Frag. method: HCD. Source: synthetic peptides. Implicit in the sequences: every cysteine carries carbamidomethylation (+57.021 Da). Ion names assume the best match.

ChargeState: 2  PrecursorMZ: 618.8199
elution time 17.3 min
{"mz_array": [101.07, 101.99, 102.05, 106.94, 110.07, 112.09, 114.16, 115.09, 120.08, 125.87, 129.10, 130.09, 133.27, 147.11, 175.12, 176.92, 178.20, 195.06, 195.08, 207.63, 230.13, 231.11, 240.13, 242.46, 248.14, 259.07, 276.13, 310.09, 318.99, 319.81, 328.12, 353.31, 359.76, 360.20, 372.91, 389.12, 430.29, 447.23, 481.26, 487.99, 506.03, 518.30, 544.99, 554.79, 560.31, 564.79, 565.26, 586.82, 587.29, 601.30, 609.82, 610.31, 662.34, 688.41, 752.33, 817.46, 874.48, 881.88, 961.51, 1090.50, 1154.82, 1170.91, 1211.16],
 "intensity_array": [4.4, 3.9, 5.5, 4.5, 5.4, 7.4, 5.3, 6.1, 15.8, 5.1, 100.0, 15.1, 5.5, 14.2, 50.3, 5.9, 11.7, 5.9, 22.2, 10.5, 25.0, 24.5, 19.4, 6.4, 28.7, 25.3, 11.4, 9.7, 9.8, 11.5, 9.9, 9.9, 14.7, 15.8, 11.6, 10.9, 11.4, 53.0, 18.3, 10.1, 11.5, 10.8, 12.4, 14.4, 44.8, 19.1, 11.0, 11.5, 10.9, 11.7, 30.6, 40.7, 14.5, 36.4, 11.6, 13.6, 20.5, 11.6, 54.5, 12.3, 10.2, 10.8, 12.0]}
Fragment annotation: 175.12 is y1; 360.20 is y3; 447.23 is y4; 560.31 is y5; 688.41 is y6; 817.46 is y7; 874.48 is y8; 961.51 is y9; 481.26 is y9++; 554.79 is y10++; 276.13 is b2; 101.07 is a1; 248.14 is a2; 609.82 is parent-H2O++; 610.31 is parent-NH3++; 102.05 is Imm-E; 112.09 is Imm-R-NH3; 120.08 is Imm-F
Putative IDs: {"QFSGEKISGQR": 0.99}
PTMs: none
Elemental formula: C52H85N17O18
Monoisotopic mass: 1235.6258 Da
Precursor mass error: -0.5 ppm
Matched intensity: 43%